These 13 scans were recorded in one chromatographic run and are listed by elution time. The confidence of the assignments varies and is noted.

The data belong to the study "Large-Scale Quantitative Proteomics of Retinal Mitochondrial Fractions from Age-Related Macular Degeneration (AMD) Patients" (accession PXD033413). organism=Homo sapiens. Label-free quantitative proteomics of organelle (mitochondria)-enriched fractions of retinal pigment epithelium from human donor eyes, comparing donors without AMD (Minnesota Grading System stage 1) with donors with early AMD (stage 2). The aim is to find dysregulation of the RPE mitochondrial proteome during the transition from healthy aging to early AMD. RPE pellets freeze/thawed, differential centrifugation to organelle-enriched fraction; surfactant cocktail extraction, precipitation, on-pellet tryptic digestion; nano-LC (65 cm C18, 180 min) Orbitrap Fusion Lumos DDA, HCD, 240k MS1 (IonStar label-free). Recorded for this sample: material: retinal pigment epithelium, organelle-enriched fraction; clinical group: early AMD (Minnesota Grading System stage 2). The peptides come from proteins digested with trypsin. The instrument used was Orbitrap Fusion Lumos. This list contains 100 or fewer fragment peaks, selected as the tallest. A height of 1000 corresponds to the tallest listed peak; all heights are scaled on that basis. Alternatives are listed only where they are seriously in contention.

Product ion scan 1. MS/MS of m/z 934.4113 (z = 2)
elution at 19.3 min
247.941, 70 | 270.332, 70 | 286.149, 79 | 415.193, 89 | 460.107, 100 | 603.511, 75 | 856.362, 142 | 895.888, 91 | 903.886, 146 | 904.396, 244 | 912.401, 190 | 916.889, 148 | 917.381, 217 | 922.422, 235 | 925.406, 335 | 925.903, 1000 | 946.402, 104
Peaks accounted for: [(286.149, "b2"), (415.193, "b3"), (856.362, "y14²⁺"), (922.422, "y8"), (925.406, "precursor-H2O²⁺"), (925.903, "precursor-NH3²⁺"), (946.402, "b7")]
Possible peptides:
1. REEEMRDTNESTNTR	good
Mods: none
Error: -2.4 ppm
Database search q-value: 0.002
Source protein: Transmembrane emp24 domain-containing protein 10 (TMED10, P49755)
Neutral mass: 1866.808 Da
Residues the ladder does not order: E4-D7, T8-R15

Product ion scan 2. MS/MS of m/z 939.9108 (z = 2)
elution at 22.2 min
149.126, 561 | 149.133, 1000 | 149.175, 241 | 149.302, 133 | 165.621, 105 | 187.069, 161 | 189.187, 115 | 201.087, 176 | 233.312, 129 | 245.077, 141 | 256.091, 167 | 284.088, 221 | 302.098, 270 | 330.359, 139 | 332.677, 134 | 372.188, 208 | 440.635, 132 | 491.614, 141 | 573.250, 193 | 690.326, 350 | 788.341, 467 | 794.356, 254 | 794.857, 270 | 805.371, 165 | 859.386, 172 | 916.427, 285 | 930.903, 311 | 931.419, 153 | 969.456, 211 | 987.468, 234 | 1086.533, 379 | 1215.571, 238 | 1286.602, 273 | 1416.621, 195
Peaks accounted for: [(302.098, "internal EGD"), (573.250, "b5"), (788.341, "b7"), (794.356, "b15²⁺"), (794.857, "b15²⁺ 13C"), (916.427, "b8"), (930.903, "precursor-H2O²⁺"), (969.456, "b9-H2O"), (987.468, "b9"), (1086.533, "b10"), (1215.571, "b11"), (1286.602, "b12")]
Possible peptides:
1. KGEEESQKAVEAEGDEGS	good
Mods: none
Error: -3.0 ppm
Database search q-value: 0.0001
Source protein: Arrestin-C (ARR3, P36575)
Neutral mass: 1877.807 Da
Residues the ladder does not order: K1-E5, S6-Q7, E13-D15, E16-S18

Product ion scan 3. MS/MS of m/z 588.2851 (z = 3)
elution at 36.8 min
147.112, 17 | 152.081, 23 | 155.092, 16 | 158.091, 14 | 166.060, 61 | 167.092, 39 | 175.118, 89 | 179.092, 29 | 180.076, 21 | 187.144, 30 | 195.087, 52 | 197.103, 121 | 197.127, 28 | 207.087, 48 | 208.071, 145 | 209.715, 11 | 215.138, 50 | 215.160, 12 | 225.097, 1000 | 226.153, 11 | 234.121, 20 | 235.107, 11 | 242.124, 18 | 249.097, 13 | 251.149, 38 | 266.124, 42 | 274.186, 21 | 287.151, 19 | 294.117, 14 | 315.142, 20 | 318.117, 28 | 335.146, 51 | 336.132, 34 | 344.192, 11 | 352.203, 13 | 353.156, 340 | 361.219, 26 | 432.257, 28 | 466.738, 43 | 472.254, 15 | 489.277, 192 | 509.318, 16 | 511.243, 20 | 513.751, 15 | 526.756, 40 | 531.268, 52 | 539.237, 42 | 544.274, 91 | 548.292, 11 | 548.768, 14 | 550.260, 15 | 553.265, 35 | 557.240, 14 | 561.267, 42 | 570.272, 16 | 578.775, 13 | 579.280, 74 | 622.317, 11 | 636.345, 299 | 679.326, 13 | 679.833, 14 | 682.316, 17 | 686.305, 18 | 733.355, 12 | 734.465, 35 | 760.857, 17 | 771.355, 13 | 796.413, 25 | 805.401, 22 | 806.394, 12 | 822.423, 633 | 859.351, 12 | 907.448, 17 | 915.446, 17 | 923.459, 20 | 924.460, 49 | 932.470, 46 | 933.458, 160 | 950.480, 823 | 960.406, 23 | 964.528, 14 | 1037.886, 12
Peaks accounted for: [(147.112, "y1"), (215.138, "a2"), (509.318, "y4"), (548.292, "y9²⁺"), (679.326, "y11²⁺"), (679.833, "y11²⁺ 13C"), (734.465, "y6"), (760.857, "y12²⁺"), (964.528, "y8")]
Possible peptides:
1. EIYDFMDDPKPHKK	good
Mods: none
Error: -3.5 ppm
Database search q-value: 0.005
Source protein: Phosphatidylserine synthase 2 (PTDSS2, Q9BVG9)
Neutral mass: 1761.833 Da
Residues the ladder does not order: E1-I2, D4-F5, P9-K10, P11-K13

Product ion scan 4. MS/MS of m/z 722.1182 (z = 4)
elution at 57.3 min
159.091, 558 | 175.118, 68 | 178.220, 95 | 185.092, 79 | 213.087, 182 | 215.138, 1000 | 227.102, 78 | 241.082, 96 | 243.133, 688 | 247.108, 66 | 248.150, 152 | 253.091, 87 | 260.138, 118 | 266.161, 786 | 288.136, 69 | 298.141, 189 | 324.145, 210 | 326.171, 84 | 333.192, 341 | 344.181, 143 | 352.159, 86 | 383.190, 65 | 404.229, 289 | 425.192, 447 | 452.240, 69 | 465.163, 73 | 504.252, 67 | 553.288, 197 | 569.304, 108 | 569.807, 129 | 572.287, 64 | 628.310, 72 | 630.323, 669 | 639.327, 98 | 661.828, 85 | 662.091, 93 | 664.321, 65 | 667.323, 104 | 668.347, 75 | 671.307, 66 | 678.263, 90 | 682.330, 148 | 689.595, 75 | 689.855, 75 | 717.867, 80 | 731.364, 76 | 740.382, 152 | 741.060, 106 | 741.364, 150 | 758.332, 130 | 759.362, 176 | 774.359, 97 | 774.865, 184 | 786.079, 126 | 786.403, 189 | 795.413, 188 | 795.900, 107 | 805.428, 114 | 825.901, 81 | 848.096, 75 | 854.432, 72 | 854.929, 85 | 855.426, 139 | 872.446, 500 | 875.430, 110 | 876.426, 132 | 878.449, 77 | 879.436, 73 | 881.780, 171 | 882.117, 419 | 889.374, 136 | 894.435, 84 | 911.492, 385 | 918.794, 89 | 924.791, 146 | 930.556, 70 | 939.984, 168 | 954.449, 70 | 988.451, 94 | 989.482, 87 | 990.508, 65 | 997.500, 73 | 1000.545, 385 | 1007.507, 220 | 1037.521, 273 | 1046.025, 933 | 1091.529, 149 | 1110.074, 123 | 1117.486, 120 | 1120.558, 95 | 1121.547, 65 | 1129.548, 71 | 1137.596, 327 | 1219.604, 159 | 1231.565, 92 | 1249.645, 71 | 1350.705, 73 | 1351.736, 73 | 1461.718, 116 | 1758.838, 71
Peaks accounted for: [(159.091, "imm W"), (185.092, "internal PD-CO"), (213.087, "internal PD"), (215.138, "a2"), (227.102, "internal EP"), (243.133, "b2"), (260.138, "internal TW-CO"), (266.161, "internal HK"), (288.136, "internal TW"), (298.141, "internal PEA"), (324.145, "internal WH"), (326.171, "b3-H2O"), (333.192, "y2"), (344.181, "b3"), (383.190, "internal PDLG"), (404.229, "y3"), (425.192, "internal TWH"), (452.240, "internal WHK"), (504.252, "b8²⁺"), (553.288, "internal TWHK"), (569.304, "y9²⁺"), (569.807, "y9²⁺ 13C"), (630.323, "y5"), (639.327, "a5"), (667.323, "b5"), (717.867, "precursor-NH3⁴⁺"), (740.382, "y12²⁺"), (741.364, "y6-H2O"), (759.362, "y6"), (786.079, "y20³⁺"), (795.413, "b6"), (795.900, "y13-NH3²⁺"), (848.096, "y21³⁺"), (854.432, "y7-H2O"), (854.929, "y14²⁺"), (855.426, "y7-NH3"), (872.446, "y7"), (875.430, "b7-NH3"), (881.780, "y22³⁺"), (882.117, "y22³⁺ 13C"), (924.791, "y23³⁺"), (939.984, "y16²⁺"), (989.482, "b8-H2O"), (997.500, "y17²⁺"), (1000.545, "y8"), (1037.521, "y18-NH3²⁺"), (1046.025, "y18²⁺"), (1110.074, "y19²⁺"), (1137.596, "y9"), (1350.705, "y11")]
Possible peptides:
1. IETWHKPDLGTQENVHKLEPEAWK	firm
Mods: none
Error: -2.5 ppm
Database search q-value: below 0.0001
Source protein: Phosphatidylinositol transfer protein alpha isoform (PITPNA, Q00169)
Neutral mass: 2884.444 Da
Residues the ladder does not order: L9-G10, T11-Q12, N14-V15, P20-E21, W23-K24

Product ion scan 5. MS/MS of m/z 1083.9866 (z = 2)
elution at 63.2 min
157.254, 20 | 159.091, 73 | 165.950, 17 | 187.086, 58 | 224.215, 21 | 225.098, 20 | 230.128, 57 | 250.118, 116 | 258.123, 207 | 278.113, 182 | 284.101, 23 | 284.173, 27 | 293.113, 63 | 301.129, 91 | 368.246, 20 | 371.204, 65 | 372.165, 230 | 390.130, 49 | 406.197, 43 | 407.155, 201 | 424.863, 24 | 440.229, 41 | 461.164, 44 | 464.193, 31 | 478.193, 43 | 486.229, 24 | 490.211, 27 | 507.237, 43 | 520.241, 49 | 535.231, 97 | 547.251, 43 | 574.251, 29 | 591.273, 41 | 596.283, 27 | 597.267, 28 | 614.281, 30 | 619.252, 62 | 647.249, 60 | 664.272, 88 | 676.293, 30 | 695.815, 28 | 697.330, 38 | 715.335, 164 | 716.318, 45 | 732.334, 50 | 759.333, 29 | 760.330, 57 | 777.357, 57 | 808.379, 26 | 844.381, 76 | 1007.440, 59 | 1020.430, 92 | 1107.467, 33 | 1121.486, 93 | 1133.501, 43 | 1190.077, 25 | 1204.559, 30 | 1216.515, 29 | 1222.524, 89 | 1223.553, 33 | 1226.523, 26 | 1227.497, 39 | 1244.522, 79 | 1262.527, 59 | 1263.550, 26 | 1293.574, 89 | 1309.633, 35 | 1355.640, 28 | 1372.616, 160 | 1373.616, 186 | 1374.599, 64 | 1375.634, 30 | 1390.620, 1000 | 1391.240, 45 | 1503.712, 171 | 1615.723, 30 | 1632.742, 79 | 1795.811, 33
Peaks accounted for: [(159.091, "imm W"), (225.098, "internal SH"), (230.128, "a2"), (250.118, "internal NY-CO"), (258.123, "b2"), (278.113, "internal NY"), (284.173, "y2"), (293.113, "internal YE"), (301.129, "internal WN"), (371.204, "y3"), (372.165, "b3"), (406.197, "internal YEL"), (407.155, "internal NYE"), (464.193, "internal WNY"), (486.229, "y4"), (507.237, "a4"), (520.241, "internal NYEL"), (535.231, "b4"), (547.251, "internal PATNY"), (596.283, "y5-H2O"), (597.267, "y5-NH3"), (614.281, "y5"), (647.249, "b5-NH3"), (664.272, "b5"), (676.293, "internal PATNYE"), (695.815, "y12²⁺"), (697.330, "y6-H2O"), (715.335, "y6"), (760.330, "b6-NH3"), (777.357, "b6"), (844.381, "y7"), (1007.440, "y8"), (1121.486, "y9"), (1222.524, "y10"), (1293.574, "y11"), (1372.616, "y12-H2O"), (1373.616, "y12-H2O 13C"), (1390.620, "y12"), (1503.712, "y13"), (1615.723, "y14-NH3"), (1632.742, "y14"), (1795.811, "y15")]
Possible peptides:
1. AWNYELPATNYETQDSHK	firm
Mods: none
Error: -3.1 ppm
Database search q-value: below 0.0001
Source protein: Prominin-1 (PROM1, O43490)
Neutral mass: 2165.959 Da
Residues the ladder does not order: A1-W2, H17-K18

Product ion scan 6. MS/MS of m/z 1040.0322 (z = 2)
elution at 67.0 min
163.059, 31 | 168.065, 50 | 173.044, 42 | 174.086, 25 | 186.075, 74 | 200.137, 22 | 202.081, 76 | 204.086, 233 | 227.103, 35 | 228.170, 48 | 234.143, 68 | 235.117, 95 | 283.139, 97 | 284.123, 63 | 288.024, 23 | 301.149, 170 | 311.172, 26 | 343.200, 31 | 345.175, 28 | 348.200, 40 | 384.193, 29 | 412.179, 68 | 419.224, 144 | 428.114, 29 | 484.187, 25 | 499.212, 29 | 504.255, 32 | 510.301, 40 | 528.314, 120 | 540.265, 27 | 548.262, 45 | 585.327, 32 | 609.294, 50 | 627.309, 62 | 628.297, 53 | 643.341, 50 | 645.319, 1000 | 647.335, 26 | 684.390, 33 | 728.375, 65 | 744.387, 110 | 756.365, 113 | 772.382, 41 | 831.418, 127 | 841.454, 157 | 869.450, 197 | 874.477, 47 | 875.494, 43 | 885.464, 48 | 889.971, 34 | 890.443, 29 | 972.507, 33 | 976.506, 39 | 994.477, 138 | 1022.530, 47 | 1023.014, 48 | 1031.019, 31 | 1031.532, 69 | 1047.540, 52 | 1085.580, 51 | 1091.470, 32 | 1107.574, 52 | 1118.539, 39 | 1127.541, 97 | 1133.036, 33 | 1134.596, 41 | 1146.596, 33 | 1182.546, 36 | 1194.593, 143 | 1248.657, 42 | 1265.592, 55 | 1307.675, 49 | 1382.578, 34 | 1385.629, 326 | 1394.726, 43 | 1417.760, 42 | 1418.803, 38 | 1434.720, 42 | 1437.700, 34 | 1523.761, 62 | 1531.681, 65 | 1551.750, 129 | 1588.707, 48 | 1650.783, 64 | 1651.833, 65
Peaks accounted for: [(174.086, "a2"), (202.081, "b2"), (227.103, "internal PE"), (228.170, "internal VK"), (234.143, "y2"), (283.139, "b3-H2O"), (284.123, "b3-NH3"), (301.149, "b3"), (345.175, "y3-NH3"), (412.179, "internal PEGQ"), (419.224, "y4"), (499.212, "internal PEGQS"), (510.301, "b5-H2O"), (528.314, "b5"), (548.262, "y5"), (627.309, "y6-H2O"), (628.297, "y6-NH3"), (643.341, "b6"), (645.319, "y6"), (744.387, "y7"), (772.382, "b7"), (831.418, "y8"), (885.464, "b8"), (889.971, "y16²⁺"), (972.507, "b9"), (994.477, "y9"), (1031.019, "precursor-H2O²⁺"), (1031.532, "precursor-NH3²⁺"), (1085.580, "b10"), (1107.574, "y10"), (1194.593, "y11"), (1248.657, "b11"), (1307.675, "y12"), (1434.720, "b13"), (1551.750, "y14")]
Possible peptides:
1. NSVKVDELSLYSVPEGQSK	firm
Mods: none
Error: -1.6 ppm
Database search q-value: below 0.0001
Source protein: MICOS complex subunit MIC26 (APOO, Q9BUR5)
Neutral mass: 2078.050 Da
Residues the ladder does not order: N1-S2, K4-V5, G16-Q17, S18-K19

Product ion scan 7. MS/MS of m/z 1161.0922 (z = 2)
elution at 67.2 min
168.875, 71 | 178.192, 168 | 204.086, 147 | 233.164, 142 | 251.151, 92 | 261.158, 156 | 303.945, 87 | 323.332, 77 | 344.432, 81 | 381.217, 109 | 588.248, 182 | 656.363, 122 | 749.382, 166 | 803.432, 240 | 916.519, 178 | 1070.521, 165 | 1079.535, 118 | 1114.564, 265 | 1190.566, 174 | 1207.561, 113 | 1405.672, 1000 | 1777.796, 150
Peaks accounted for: [(233.164, "a2"), (261.158, "b2"), (381.217, "y3"), (749.382, "y7"), (803.432, "b7"), (916.519, "b8"), (1070.521, "y10"), (1079.535, "b20-NH3²⁺"), (1190.566, "y11-NH3"), (1207.561, "y11"), (1405.672, "y13")]
Possible peptides:
1. FIVGKEEIPTHSFSPEAAYAK	good
Mods: none
Error: -1.8 ppm
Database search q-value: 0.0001
Source protein: Transmembrane protein 135 (TMEM135, Q86UB9)
Neutral mass: 2320.170 Da
Residues the ladder does not order: F1-I2, V3-E7, P9-T10, S12-S14, P15-A18, Y19-K21

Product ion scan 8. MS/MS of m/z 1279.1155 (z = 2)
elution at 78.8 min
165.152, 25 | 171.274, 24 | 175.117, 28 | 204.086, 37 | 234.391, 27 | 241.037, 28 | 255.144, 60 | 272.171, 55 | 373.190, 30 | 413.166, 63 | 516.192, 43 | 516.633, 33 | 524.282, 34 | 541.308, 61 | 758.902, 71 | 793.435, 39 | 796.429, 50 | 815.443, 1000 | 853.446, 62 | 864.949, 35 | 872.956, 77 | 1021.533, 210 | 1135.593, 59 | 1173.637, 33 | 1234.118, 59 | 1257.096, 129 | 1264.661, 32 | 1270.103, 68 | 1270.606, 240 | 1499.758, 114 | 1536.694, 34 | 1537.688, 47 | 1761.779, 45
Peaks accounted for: [(175.117, "y1"), (255.144, "y2-NH3"), (272.171, "y2"), (413.166, "internal PAED"), (516.192, "b4"), (524.282, "y5-NH3"), (541.308, "y5"), (758.902, "y15²⁺"), (796.429, "y8"), (815.443, "y16²⁺"), (853.446, "y9"), (872.956, "y17²⁺"), (1021.533, "y11"), (1135.593, "y12"), (1270.103, "precursor-H2O²⁺"), (1270.606, "precursor-NH3²⁺"), (1499.758, "y15-NH3"), (1536.694, "b13"), (1537.688, "b13 13C"), (1761.779, "b16")]
Possible peptides:
1. [Gln->pyro-Glu]-QLMC[Carbamidomethyl]PAEDLPQRNPAGPSAPATPR	good
Mods: cyclisation to pyroglutamate on the N-terminus and carbamidomethylation on C4
Error: -1.9 ppm
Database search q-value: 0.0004
Source protein: Sodium- and chloride-dependent GABA transporter 2 (SLC6A13, Q9NSD5)
Neutral mass: 2556.216 Da
Residues the ladder does not order: Q1-C4, P5-E7, P10-R12, P14-A15, P17-A19, P20-T22

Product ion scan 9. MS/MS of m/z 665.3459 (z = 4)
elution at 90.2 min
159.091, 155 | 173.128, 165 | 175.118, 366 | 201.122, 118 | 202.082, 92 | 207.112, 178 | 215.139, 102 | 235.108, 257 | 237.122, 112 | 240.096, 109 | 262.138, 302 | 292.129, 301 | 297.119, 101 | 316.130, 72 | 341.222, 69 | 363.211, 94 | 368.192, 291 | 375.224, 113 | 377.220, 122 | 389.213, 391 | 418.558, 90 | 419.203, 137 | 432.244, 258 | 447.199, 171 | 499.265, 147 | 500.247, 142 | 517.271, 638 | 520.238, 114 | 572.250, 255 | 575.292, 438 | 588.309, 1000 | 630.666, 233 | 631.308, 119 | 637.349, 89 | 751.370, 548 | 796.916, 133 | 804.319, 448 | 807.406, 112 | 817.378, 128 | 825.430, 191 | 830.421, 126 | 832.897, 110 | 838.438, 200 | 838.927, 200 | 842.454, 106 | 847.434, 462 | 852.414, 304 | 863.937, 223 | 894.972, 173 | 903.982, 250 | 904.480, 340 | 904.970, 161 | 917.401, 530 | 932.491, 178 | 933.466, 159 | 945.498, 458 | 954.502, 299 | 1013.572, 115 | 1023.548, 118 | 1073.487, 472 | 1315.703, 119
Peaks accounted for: [(175.118, "y1"), (207.112, "internal YA-CO"), (215.139, "internal TL"), (235.108, "internal YA"), (292.129, "b3-H2O"), (363.211, "internal PHK"), (389.213, "y3"), (419.203, "a4"), (447.199, "b4"), (499.265, "y4-H2O"), (500.247, "y4-NH3"), (517.271, "y4"), (575.292, "b5"), (588.309, "y5"), (751.370, "y6"), (796.916, "b13²⁺"), (807.406, "y13²⁺"), (838.438, "b14-H2O²⁺"), (838.927, "b14-NH3²⁺"), (847.434, "b14²⁺"), (852.414, "y7"), (863.937, "y14²⁺"), (894.972, "b15-H2O²⁺"), (903.982, "b15²⁺"), (904.480, "b15²⁺ 13C"), (932.491, "b8"), (945.498, "b16-H2O²⁺"), (954.502, "b16²⁺")]
Possible peptides:
1. [Gln->pyro-Glu]-QTPHKPFLLFRDETLTYAQVDR	firm
Mods: cyclisation to pyroglutamate on the N-terminus
Error: -2.1 ppm
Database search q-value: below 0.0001
Source protein: Long-chain fatty acid transport protein 2 (SLC27A2, O14975)
Neutral mass: 2657.354 Da
Residues the ladder does not order: Q1-H4, P6-L8, F10-E13, V20-D21

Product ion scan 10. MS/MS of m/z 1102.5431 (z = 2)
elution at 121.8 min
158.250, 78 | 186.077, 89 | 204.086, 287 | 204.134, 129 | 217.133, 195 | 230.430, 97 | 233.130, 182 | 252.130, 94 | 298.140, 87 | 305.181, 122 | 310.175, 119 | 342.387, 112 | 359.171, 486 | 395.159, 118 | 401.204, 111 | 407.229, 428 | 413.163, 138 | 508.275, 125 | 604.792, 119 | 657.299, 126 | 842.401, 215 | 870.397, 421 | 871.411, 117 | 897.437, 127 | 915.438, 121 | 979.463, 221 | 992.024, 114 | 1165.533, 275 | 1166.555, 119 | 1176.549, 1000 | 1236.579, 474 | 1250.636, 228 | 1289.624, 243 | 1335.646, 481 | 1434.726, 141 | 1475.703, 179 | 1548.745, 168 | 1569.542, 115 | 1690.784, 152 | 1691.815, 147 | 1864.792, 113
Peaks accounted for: [(401.204, "b4"), (897.437, "b8-H2O"), (915.438, "b8"), (1176.549, "y9"), (1289.624, "y10"), (1475.703, "y11"), (1690.784, "y13")]
Possible peptides:
1. GEITLSQWIPLMEENC[Carbamidomethyl]RK	good
Mods: carbamidomethylation on C16
Error: -2.2 ppm
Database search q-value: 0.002
Source protein: Bifunctional epoxide hydrolase 2 (EPHX2, P34913)
Neutral mass: 2203.072 Da
Residues the ladder does not order: G1-T4, S6-Q7, P10-K18

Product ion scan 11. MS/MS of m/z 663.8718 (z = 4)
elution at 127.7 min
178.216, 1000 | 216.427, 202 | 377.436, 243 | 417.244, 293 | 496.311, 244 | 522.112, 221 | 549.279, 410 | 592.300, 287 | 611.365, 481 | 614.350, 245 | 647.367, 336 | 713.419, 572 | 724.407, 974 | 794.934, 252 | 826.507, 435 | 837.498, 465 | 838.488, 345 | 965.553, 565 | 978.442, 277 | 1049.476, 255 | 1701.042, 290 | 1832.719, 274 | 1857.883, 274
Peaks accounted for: [(417.244, "y3"), (614.350, "b6"), (647.367, "y16³⁺"), (713.419, "b7"), (724.407, "y6"), (794.934, "b14²⁺"), (826.507, "b8"), (837.498, "y7"), (965.553, "y8")]
Possible peptides:
1. KGISDLVLKEYLDNVQLGHILER	good
Mods: none
Error: -2.5 ppm
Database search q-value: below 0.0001
Source protein: ATP-binding cassette sub-family D member 3 (ABCD3, P28288)
Neutral mass: 2651.458 Da
Residues the ladder does not order: K1-L6, K9-N14, G18-I20, L21-R23

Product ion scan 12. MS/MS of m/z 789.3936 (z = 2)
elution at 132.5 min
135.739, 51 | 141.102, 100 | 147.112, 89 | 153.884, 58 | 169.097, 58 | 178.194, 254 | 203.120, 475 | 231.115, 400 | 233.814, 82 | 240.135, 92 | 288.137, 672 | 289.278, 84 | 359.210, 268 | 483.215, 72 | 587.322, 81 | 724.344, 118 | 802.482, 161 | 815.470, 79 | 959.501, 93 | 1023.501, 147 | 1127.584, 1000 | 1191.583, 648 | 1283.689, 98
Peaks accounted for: [(141.102, "internal PA-CO"), (169.097, "internal PA"), (203.120, "a2"), (231.115, "b2"), (240.135, "internal PAA"), (288.137, "b3"), (724.344, "y6"), (1023.501, "y9"), (1127.584, "y11-CH4SO"), (1191.583, "y11")]
Possible peptides:
1. MVGVPAALDM[Oxidation]MLTGR	tentative
2. MVGVPAALDMM[Oxidation]LTGR	tentative
The fragments leave the site open.
Source protein: Trifunctional enzyme subunit alpha, mitochondrial (HADHA, P40939)
Neutral mass: 1576.773 Da

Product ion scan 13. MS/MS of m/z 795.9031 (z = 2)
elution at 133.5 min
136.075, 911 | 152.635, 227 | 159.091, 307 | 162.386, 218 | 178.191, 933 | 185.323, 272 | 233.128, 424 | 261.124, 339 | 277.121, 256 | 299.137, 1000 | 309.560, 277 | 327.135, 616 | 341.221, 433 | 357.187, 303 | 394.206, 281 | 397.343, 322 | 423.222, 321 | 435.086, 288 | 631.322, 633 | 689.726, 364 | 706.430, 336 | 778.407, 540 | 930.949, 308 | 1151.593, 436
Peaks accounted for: [(136.075, "imm Y"), (299.137, "a2"), (327.135, "b2"), (631.322, "y5"), (778.407, "y6"), (1151.593, "y9")]
Possible peptides:
1. YYLPYIFPNIC[Carbamidomethyl]K	good
Mods: carbamidomethylation on C11
Error: -2.2 ppm
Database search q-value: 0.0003
Source protein: Ral GTPase-activating protein subunit alpha-1 (RALGAPA1, Q6GYQ0)
Neutral mass: 1589.792 Da
Residues the ladder does not order: P4-I6, P8-K12